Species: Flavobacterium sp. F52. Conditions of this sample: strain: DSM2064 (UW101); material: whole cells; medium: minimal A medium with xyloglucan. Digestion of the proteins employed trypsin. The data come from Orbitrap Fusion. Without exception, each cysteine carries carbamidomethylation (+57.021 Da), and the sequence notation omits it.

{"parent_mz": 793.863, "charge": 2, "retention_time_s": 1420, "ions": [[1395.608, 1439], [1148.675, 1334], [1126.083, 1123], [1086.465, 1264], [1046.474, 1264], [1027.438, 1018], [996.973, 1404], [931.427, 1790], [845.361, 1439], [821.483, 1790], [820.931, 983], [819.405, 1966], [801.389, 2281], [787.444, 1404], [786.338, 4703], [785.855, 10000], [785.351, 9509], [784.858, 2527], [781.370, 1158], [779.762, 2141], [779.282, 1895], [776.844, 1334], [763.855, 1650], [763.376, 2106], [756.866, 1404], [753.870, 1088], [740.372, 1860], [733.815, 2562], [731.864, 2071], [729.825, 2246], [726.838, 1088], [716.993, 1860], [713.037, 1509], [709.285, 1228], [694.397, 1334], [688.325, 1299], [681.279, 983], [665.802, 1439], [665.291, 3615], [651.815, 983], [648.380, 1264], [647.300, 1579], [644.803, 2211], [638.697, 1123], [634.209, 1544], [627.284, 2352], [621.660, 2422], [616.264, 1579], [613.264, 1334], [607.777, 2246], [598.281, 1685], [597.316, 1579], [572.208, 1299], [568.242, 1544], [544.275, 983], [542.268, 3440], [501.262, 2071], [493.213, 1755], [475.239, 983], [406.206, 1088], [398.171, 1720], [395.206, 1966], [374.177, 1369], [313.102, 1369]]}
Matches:
  KEDKNWEDFYGR (prob. 99%)
Molecular formula: C71H99N19O23
Monoisotopic mass: 1585.7161 Da
Matched intensity: 40%
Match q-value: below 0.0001
Observed mass: 1585.711 Da
Assigned peaks: 785.855 = precursor-NH3(2+) M+1, 785.351 = precursor-NH3(2+), 786.338 = y6, 665.291 = y10(2+), 542.268 = y4, 784.858 = precursor-H2O(2+), 801.389 = b6, 607.777 = y9(2+), 729.825 = y11(2+), 501.262 = b4, 395.206 = y3, 598.281 = b5-NH3, 1395.608 = b11-NH3, 1086.465 = y8, 1027.438 = b8-H2O